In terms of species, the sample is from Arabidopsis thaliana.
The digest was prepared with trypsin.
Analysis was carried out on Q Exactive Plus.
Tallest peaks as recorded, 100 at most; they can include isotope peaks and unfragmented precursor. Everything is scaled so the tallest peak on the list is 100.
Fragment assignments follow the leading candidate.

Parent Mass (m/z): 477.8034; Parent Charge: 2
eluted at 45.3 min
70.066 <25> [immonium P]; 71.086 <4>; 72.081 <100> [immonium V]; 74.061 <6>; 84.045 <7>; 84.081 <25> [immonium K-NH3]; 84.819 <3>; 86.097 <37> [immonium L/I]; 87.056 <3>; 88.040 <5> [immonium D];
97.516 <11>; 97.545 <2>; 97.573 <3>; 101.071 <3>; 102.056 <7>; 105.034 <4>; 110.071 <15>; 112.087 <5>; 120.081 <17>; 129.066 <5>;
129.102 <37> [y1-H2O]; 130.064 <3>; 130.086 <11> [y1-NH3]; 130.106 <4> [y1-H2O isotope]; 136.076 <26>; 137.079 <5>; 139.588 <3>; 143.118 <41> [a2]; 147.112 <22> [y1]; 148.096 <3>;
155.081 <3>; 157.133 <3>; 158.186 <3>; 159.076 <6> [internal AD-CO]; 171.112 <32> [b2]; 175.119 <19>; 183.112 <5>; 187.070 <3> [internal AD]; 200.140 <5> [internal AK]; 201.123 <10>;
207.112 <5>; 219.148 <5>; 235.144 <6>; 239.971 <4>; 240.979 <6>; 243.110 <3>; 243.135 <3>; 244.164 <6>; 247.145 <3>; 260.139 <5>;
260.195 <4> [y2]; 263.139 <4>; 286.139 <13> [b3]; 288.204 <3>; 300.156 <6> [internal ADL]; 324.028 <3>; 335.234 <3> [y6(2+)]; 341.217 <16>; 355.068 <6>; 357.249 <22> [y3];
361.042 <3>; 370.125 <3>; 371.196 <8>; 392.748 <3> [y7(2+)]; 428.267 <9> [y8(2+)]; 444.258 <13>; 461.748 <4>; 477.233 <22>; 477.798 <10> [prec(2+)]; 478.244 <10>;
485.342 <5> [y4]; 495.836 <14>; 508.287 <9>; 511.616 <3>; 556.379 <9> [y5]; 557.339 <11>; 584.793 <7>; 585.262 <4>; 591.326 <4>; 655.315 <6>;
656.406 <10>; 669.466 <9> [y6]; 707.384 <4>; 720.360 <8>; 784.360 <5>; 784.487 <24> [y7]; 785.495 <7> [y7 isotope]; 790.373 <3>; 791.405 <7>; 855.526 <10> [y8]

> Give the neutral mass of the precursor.
Subtract 1.00728 from the m/z and multiply the result by 2: 953.592 Da.

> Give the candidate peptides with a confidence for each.
VADLAKPLK
Confidence: 0.99

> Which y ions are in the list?
y1, y2, y3, y4, y5, y6, y7 and y8.